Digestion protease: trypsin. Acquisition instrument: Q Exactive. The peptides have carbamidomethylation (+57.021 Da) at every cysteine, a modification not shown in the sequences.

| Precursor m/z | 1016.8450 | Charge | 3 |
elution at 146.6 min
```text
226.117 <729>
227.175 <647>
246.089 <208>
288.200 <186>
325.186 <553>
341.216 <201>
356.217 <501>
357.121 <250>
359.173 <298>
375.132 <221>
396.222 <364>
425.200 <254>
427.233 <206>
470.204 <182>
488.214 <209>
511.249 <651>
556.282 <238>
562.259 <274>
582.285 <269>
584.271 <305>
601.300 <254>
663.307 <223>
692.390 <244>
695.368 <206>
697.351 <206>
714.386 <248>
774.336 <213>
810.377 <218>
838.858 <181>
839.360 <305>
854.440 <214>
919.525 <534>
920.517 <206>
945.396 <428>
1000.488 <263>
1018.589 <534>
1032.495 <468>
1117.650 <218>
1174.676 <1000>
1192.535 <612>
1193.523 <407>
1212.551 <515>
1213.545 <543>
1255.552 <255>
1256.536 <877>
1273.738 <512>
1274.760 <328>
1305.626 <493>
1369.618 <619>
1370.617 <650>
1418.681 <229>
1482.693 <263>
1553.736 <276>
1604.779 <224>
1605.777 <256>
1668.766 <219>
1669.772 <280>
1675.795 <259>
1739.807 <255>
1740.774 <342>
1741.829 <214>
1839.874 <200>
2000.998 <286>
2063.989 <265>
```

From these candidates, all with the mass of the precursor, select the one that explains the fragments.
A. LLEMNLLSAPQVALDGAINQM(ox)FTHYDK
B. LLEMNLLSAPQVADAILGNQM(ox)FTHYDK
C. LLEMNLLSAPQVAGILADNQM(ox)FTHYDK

Answer: B, LLEMNLLSAPQVADAILGNQM(ox)FTHYDK.

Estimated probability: 99%
Peaks accounted for:
y3+: 425.200
y4+: 562.259
y5+: 663.307
y6+: 810.377
y10+: 1256.536
y11+: 1369.618
y12+: 1482.693
y13+: 1553.736
y14+: 1668.766
y15+: 1739.807
y18+: 2063.989
y18++: 1032.495
b2+: 227.175
b3+: 356.217
b5+: 601.300
b6+: 714.386
y7-H2O++: 470.204
y10-CH4SO+: 1192.535
y11-CH4SO+: 1305.626
y15-CH4SO+: 1675.795
b5-NH3+: 584.271
b6-NH3+: 697.351
internal-PQV: 325.186
internal-NLL: 341.216
internal-EMN-H2O: 357.121
internal-MNL: 359.173
internal-EMN: 375.132
internal-APQV: 396.222
internal-LEMN: 488.214
internal-PQVAD: 511.249
internal-PQVADA: 582.285
y11+ M+1: 1370.617
y14+ M+1: 1669.772